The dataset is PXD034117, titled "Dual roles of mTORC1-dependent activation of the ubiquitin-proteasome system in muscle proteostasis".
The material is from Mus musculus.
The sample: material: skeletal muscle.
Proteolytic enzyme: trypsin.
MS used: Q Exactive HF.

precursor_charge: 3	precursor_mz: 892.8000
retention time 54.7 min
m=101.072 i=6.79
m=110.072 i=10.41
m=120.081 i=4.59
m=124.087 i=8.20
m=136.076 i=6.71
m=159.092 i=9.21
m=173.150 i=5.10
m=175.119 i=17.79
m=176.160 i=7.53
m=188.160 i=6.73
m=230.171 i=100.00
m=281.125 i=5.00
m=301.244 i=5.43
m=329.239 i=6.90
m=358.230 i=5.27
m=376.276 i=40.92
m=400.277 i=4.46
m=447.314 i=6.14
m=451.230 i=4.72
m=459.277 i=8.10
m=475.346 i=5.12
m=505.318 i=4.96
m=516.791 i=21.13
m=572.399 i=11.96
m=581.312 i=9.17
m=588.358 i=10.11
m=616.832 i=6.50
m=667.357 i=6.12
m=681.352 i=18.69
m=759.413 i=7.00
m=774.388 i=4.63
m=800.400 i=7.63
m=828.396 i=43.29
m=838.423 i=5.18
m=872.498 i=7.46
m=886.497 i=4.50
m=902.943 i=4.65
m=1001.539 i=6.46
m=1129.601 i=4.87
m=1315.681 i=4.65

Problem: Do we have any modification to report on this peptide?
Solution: Reportable modification: yes; a TMT 6/10/11-plex tag on the N-terminus and a TMT 6/10/11-plex tag on K3.

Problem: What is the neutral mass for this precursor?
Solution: In daltons, 2675.378, from (m/z − 1.00728) × 3.

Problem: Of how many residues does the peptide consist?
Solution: Residues: 18.

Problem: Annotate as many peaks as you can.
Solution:
* 175.119 = y1 +R
* 759.413 = y6
* 872.498 = y7 +L
* 1001.539 = y8 +E
* 1129.601 = y9 +Q
* 1315.681 = y10 +W
* 358.230 = b1 +[+229.1629]-Q
* 459.277 = b4++ +SK[+229.1629]D
* 516.791 = b5++ +D
* 581.312 = b6++ +E
* 616.832 = b7++ +A
* 681.352 = b8++ +E
* 774.388 = b9++ +W
* 838.423 = b10++ +Q
* 902.943 = b11++ +E
* 101.072 = imm. Q
* 159.092 = imm. W
* 230.171 = tag ion

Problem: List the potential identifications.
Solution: [+229.1629]-QSK[+229.1629]DDEAEWQELQQSIQR (high)

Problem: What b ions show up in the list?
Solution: b1, b4, b5, b6, b7, b8, b9, b10 and b11.

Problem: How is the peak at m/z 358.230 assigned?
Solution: The annotation at m/z 358.230 is b1, which stands for the first residue (Q), charge 1+.

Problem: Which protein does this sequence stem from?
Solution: Translocation protein SEC63 homolog (Sec63, Q8VHE0), residues 605 to 622.